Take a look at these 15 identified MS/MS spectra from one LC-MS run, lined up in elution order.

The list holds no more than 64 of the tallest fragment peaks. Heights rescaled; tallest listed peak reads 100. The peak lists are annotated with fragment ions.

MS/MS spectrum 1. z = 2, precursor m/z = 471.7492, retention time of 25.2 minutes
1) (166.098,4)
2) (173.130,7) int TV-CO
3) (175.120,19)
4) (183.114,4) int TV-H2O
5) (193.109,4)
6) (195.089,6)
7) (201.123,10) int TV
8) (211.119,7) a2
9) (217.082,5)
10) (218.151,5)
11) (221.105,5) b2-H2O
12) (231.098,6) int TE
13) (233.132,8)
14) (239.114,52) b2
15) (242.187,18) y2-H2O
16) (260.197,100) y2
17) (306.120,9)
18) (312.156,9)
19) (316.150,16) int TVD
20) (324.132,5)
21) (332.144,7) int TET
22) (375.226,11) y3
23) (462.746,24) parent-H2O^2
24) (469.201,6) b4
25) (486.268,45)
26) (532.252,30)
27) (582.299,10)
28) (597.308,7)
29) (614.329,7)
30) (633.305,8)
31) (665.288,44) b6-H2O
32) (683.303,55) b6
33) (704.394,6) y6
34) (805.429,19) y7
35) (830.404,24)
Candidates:
* HTETVDLK, 99%
Modified residues: none
Source protein: Elongation factor 4 (lepA, Q9I5G8)

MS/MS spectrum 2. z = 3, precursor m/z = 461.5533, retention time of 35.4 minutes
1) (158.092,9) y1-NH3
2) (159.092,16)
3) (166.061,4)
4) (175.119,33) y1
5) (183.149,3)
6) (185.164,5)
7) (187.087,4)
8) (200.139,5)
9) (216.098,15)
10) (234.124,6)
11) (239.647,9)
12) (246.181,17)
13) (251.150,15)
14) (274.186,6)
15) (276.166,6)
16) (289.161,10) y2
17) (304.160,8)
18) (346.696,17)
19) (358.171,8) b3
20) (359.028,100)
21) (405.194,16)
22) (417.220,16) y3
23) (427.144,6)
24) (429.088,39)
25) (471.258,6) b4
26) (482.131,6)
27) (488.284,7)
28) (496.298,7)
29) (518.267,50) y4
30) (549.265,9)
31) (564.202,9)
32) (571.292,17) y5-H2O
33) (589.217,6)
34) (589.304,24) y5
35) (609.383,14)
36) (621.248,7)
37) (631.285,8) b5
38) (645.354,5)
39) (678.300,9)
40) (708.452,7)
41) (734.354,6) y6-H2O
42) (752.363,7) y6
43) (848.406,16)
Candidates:
* KNDIC[+57.0215]YATQNR, 99%
Modified residues: carbamidomethylation on C5
Source protein: 4-hydroxy-3-methylbut-2-enyl diphosphate reductase (ispH, Q9HVM7)

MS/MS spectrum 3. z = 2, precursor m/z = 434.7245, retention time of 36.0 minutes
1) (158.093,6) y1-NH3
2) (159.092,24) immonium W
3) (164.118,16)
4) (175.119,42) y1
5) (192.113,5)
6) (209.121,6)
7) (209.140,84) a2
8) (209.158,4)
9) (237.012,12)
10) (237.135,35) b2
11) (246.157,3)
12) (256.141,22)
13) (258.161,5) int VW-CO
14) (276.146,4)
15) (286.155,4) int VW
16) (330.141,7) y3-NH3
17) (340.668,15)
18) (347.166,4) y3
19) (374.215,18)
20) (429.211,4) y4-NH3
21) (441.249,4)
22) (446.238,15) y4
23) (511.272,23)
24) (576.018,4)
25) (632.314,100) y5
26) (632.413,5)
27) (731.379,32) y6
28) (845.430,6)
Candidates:
* HVWVGDR, 99%
Modified residues: none
Source protein: UvrABC system protein A (uvrA, Q9HWG0)

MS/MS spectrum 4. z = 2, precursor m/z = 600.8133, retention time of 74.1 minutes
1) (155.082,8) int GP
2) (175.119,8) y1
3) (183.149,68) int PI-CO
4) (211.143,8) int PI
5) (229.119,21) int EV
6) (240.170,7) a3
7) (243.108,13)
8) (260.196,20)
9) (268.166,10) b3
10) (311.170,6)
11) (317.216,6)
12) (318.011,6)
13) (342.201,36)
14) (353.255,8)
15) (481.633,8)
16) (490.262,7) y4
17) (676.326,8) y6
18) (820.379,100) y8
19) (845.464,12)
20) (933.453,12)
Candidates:
* LGPIGSADEVSR, 90%
Modified residues: none
Source protein: Endolytic peptidoglycan transglycosylase RlpA (rlpA, Q9X6V6)

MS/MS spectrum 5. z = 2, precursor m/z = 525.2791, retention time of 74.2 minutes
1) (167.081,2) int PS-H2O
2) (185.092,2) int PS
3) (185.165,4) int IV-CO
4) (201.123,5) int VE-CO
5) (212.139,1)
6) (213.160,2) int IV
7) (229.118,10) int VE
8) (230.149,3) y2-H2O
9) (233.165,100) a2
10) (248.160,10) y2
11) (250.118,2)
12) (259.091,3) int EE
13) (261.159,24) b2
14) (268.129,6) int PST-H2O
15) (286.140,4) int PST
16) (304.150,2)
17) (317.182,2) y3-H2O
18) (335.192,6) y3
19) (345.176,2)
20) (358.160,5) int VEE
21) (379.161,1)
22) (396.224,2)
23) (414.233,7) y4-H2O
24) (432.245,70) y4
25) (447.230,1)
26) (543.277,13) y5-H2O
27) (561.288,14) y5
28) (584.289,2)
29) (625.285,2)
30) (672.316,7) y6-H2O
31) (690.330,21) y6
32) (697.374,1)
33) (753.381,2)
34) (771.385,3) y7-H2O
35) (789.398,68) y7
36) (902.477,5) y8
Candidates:
* FIVEEPSTK, 99%
Modified residues: none
Source protein: Phosphoenolpyruvate carboxykinase (ATP) (pckA, Q9HTZ7)

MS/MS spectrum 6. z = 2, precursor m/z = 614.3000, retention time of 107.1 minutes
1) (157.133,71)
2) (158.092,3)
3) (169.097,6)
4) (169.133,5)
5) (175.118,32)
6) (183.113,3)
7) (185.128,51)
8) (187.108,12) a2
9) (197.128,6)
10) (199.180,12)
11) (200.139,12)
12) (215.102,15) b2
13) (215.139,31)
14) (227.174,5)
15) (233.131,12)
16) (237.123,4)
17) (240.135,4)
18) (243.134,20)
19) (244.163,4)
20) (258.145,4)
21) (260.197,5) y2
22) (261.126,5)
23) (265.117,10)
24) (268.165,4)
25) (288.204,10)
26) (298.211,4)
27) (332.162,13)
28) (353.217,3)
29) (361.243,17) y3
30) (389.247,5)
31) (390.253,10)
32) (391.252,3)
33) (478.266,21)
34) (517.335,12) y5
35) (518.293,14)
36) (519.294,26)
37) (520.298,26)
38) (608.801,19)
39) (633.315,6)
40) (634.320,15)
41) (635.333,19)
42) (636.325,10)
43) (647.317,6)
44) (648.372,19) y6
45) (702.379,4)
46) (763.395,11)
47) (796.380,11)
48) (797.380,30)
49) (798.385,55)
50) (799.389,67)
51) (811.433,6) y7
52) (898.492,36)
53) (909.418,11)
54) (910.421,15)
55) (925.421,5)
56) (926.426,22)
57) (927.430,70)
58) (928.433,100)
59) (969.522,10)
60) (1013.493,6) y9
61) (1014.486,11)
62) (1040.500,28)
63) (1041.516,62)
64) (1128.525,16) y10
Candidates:
* VDDSYMGVTLK, 90%
Modified residues: none
Source protein: tRNA sulfurtransferase (thiI, Q9HU66)

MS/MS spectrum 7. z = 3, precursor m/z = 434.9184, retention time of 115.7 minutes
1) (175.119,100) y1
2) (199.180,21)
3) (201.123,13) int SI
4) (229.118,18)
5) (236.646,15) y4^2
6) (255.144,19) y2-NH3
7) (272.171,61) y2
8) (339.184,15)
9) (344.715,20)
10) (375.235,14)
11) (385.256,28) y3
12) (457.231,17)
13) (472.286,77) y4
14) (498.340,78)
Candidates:
* GRVYRQASIPR, 90%
* FKELESALLPR, 5%
Another sequence also explains some of the peaks.
Modified residues: none
Source protein: Integrase (DT376_05555, A0A367ME85)

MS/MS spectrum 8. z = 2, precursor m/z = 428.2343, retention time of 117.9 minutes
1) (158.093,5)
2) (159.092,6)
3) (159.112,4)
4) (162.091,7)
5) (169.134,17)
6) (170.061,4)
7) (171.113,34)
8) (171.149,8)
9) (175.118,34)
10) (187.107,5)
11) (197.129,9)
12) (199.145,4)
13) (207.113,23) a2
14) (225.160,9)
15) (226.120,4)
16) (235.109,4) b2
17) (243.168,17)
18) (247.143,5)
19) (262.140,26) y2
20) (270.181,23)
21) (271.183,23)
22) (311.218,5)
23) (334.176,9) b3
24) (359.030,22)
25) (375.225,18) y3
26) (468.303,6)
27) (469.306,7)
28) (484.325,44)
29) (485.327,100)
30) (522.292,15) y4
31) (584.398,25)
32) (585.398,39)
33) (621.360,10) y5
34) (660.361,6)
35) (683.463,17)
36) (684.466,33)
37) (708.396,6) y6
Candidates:
* FSVFLDK, 99%
Modified residues: none
Source protein: Efflux pump membrane transporter (mexF, Q9I0Y8)

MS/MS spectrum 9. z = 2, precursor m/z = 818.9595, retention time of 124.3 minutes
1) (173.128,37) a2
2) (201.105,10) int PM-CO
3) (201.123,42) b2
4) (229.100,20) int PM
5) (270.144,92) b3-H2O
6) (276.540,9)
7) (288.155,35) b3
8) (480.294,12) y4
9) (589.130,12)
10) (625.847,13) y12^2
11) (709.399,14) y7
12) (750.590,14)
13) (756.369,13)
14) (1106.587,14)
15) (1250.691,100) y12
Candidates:
* SLSVPMVTLGTAHPVK, 90%
Modified residues: none
Source protein: Threonine synthase (thrC, P29363)

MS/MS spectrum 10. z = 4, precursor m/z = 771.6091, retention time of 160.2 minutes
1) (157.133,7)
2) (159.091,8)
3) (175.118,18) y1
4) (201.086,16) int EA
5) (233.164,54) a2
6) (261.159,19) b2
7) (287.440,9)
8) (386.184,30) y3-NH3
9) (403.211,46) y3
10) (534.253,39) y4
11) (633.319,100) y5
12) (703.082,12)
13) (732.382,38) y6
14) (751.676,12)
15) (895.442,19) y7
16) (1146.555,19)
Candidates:
* FILSDSNSSALVHEADNDDSAYVVMPMR, 90%
Modified residues: none
Source protein: Beta sliding clamp (dnaN, Q9I7C4)

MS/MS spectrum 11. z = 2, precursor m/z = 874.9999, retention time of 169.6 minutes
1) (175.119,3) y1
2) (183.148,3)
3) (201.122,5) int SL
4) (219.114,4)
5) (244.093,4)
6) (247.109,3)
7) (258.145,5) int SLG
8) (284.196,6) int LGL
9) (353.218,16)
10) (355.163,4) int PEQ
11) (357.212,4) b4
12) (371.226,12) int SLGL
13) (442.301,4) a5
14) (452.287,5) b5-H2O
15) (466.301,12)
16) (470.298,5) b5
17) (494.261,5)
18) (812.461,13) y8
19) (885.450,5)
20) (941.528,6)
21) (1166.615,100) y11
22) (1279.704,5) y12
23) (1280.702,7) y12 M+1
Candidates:
* VSLGLLPEQPDLAALGR, 90%
Modified residues: none
Source protein: AP endonuclease (PA2260, Q9I1L3)

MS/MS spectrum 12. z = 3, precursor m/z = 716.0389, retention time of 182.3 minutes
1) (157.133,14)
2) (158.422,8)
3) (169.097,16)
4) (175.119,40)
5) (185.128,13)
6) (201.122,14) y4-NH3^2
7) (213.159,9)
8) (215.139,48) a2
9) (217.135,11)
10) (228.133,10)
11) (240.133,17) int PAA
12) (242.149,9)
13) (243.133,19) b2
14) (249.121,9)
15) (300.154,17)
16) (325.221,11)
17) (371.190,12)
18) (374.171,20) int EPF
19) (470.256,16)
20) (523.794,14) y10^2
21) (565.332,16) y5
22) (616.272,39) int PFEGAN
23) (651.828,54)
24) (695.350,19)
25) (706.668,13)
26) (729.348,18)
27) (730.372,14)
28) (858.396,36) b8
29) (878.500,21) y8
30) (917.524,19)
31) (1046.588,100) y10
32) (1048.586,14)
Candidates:
* IEPFEGANIEPAALEFTGIK, 90%
Modified residues: none
Source protein: Ribonuclease T (rnt, Q9HY82)

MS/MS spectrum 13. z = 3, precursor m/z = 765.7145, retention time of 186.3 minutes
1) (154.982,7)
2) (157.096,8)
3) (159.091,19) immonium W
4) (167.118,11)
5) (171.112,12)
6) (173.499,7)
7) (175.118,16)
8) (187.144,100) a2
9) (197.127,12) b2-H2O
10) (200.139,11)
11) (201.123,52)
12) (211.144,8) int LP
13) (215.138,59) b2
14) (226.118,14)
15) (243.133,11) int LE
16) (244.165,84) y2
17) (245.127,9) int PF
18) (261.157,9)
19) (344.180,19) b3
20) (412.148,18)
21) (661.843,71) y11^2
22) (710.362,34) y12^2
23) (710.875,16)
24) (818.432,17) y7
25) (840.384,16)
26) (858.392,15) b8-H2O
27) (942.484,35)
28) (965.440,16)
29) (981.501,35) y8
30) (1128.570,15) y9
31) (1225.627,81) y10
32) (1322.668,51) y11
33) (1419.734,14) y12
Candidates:
* TLEWATSSPPPFYNFAELPK, 90%
Modified residues: none
Source protein: Cytochrome bo(3) ubiquinol oxidase subunit 1 (cyoB, Q9I426)

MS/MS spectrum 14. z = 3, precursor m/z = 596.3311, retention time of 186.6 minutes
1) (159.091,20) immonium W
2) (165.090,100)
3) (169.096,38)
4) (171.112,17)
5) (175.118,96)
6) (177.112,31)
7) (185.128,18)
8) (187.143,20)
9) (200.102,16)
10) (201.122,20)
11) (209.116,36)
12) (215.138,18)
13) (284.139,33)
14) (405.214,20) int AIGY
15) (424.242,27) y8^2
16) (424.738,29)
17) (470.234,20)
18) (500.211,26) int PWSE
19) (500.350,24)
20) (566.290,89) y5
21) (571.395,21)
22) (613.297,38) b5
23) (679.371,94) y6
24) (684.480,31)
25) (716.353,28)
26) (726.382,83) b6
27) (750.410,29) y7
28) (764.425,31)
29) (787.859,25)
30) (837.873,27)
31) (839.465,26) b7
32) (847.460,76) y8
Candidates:
* LPWSELLTPAIGYAQK, 90%
Modified residues: none
Source protein: Glutathione hydrolase proenzyme (ggt, Q9I406)

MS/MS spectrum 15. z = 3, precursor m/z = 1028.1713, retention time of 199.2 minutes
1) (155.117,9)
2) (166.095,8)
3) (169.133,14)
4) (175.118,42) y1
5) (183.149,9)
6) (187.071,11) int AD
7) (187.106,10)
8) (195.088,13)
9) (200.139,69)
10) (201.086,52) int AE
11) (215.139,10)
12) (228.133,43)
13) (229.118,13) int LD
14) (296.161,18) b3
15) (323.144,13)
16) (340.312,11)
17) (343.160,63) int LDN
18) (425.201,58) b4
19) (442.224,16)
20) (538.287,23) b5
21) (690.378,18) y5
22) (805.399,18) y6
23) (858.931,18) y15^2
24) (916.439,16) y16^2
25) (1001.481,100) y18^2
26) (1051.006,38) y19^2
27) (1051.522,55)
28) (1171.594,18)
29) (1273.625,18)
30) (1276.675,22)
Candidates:
* [-17.0265]-QLAELDTDLVGLDNADAVEQALDHLQHR, 90%
Modified residues: cyclisation to pyroglutamate on the N-terminus
Source protein: HTH-type transcriptional regulator PtxS (ptxS, G3XD97)

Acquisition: Species: Pseudomonas aeruginosa PAO1. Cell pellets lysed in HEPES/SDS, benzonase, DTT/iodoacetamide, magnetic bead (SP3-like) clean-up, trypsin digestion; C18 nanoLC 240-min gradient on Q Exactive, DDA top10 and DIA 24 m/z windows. Experimental condition: material: cells; medium: M9 minimal medium; time: 16 h (mid-log phase). The enzyme used for digestion was trypsin. Spectra were acquired on Q Exactive.